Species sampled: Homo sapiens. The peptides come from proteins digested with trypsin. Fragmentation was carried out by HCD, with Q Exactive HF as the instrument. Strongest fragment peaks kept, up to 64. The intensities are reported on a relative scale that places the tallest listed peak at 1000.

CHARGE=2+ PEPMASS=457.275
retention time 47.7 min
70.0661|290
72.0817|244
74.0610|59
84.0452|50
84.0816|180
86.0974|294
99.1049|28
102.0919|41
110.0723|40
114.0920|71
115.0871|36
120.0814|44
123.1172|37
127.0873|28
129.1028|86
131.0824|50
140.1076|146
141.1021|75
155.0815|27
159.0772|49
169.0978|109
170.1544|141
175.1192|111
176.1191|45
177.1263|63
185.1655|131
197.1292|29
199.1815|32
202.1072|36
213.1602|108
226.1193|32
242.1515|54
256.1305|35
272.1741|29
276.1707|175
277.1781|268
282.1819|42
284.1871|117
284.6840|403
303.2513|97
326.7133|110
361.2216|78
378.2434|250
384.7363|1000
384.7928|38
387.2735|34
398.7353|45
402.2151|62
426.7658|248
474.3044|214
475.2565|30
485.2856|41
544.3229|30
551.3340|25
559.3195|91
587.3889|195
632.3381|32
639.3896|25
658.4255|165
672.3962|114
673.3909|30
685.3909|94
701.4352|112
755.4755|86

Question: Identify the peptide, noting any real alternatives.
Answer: TGPALLSVR, 90%

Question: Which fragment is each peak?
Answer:
| m/z | ion |
|---|---|
| 175.1192 | y1 |
| 361.2216 | y3 |
| 474.3044 | y4 |
| 587.3889 | y5 |
| 658.4255 | y6 |
| 755.4755 | y7 |
| 378.2434 | y7 2+ |
| 159.0772 | b2 |
| 256.1305 | b3 |
| 74.0610 | a1 |
| 131.0824 | a2 |
| 226.1193 | int(GPA) |
| 282.1819 | int(PAL) |
| 70.0661 | imm. P |
| 72.0817 | imm. V |
| 86.0974 | imm. L/I |